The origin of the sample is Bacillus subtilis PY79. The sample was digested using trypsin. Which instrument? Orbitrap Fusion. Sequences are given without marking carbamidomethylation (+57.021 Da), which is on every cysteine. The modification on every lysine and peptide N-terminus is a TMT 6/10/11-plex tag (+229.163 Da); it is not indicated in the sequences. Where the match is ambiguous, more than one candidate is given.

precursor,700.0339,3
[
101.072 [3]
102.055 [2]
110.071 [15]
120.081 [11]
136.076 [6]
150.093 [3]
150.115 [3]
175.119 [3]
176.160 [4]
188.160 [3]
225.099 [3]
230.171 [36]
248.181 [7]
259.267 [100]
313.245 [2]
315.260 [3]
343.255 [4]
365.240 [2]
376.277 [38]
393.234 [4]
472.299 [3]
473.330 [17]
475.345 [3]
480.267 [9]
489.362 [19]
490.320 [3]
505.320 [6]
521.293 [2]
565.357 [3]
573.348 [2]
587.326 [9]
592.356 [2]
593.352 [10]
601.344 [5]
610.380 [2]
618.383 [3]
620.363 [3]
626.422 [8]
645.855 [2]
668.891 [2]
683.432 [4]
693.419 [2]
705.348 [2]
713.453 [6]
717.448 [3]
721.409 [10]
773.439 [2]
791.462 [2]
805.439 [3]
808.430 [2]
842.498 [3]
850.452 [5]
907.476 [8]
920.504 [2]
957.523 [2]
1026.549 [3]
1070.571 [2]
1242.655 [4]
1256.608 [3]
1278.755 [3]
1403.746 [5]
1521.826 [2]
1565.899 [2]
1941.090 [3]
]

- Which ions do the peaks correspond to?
  376.28 y1, 489.36 y2, 626.42 y3, 713.45 y4, 842.50 y5, 957.52 y6, 393.23 b1, 480.27 b2, 593.35 b3, 721.41 b4, 850.45 b5, 907.48 b6, 1256.61 b9, 1026.55 y7-H2O, 365.24 a1, 565.36 a3, 693.42 a4, 101.07 imm. Q, 102.06 imm. E, 110.07 imm. H, 120.08 imm. F, 136.08 imm. Y, 230.17 intact tag

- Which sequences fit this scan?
  YSIQEGFSN[Deamidated]ESHLK
Conf.: almost certain

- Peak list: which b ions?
  b1, b2, b3, b4, b5, b6 and b9.

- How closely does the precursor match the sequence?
  +0.7 ppm, based on a calculated m/z of 700.0334.

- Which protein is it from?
  LOG family protein YvdD (yvdD, O06986), residues 148 to 161.